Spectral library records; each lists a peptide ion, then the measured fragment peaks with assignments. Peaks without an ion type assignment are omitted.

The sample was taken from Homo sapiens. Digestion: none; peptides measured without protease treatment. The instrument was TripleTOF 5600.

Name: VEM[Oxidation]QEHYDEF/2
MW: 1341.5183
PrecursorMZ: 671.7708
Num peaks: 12
72.083 62 immonium V
110.074 48 immonium H
201.123 100 a2
229.120 77 b2
622.237 27 y9 2+
639.768 40 precursor-CH4SO 2+
710.279 73 y5
839.324 33 y6
949.370 45 y7-H2O
1113.450 36 b9-CH4SO
1114.417 60 y8
1177.448 43 b9
Confidence: very strong, 99%